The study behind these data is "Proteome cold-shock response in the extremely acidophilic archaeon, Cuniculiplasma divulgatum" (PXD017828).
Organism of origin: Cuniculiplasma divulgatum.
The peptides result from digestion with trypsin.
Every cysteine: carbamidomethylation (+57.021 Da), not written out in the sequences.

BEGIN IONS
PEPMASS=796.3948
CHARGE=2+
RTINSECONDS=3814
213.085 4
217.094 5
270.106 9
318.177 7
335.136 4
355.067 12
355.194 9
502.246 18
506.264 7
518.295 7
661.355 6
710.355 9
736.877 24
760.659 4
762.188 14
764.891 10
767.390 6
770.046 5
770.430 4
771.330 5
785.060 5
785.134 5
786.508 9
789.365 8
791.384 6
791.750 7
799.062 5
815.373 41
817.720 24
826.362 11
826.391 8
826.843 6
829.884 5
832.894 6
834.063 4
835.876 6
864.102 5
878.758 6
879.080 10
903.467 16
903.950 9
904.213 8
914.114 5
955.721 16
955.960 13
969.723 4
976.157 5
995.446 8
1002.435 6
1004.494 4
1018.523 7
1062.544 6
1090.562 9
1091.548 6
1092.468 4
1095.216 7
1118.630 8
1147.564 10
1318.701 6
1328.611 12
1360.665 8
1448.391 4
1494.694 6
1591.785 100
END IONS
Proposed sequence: ATIGYIEGDGIGPDIT, probability 60% / other, probability 40%
Neutral mass: 1590.775 Da
Marked peaks: {"502.246": "y5+", "506.264": "b5+", "826.391": "y9-H2O+", "1062.544": "a11+", "1090.562": "b11+", "1147.564": "b12+", "1591.785": "precursor+"}